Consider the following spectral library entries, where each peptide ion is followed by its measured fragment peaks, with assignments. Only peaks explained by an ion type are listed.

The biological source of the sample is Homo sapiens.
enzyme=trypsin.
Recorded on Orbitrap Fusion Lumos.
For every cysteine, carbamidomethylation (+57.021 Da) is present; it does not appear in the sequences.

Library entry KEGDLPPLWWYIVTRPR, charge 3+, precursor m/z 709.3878
159.091(258) <immonium W>;
175.118(89) <y1>;
183.149(86) <int(LP-CO)>;
211.143(76) <int(LP)>;
240.133(176) <b2-H2O>;
255.144(83) <y2-NH3>;
258.144(80) <b2>;
272.171(182) <y2>;
297.154(98) <b3-H2O>;
308.198(62) <int(LPP)>;
315.165(177) <b3>;
430.193(99) <b4>;
494.277(70) <int(PPLW)>;
515.283(77) <a5>;
543.278(79) <b5>;
703.716(92) <precursor-NH3³⁺>;
741.467(70) <y6>;
743.916(232) <y11²⁺>;
783.932(216) <y12-NH3²⁺>;
792.442(1000) <y12²⁺>;
848.985(552) <y13²⁺>;
849.483(673) <y13²⁺ isotope>;
850.464(133) <b8>;
904.534(172) <y7>;
906.499(86) <y14²⁺>;
906.997(115) <y14²⁺ isotope>;
935.009(615) <y15²⁺>;
990.520(147) <y16-H2O²⁺>;
999.529(590) <y16²⁺>;
1036.535(121) <b9>;
1090.622(86) <y8>;
1276.680(68) <y9>;
1486.829(99) <y11>
Est. probability: 0.99